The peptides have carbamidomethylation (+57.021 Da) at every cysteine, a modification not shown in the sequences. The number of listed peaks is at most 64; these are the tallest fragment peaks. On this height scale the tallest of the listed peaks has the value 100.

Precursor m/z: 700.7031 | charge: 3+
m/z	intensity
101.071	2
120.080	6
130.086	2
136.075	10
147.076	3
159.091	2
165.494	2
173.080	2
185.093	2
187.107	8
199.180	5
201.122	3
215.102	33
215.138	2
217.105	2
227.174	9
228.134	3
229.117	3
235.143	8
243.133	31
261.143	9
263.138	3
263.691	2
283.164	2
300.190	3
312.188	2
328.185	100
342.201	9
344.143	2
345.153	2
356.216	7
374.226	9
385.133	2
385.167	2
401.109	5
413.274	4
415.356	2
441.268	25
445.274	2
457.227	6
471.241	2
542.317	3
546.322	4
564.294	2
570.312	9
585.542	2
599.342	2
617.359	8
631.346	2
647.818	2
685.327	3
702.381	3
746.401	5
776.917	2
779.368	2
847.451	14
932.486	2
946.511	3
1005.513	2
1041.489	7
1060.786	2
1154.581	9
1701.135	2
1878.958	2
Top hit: VYGIDHIDQLVTEATANIK (confident, 99%)
Mods: none
Theoretical neutral mass: 2099.0899 Da
Neutral mass: 2099.087 Da
Residues the ladder does not order: V1-Y2, G3-D5, I7-D8, A16-K19
Annotated peaks: y4 (445.27), y5 (546.32), y6 (617.36), y7 (746.40), y8 (847.45), y9 (946.51), y14++ (776.92), b2 (263.14), b6 (685.33), b8++ (457.23), b9 (1041.49), b10 (1154.58), y1-NH3 (130.09), y6-H2O (599.34), a2 (235.14), imm(Q) (101.07), imm(Y) (136.08)

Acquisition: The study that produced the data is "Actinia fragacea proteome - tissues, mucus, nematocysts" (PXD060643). The sample was sourced from Actinia fragacea. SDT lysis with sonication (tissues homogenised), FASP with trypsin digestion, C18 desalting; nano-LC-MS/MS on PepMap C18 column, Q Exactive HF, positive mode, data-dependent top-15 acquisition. Conditions of this sample: extract: SDT buffer protein extract, trypsin digest. Protease used: trypsin. Acquired on Q Exactive HF.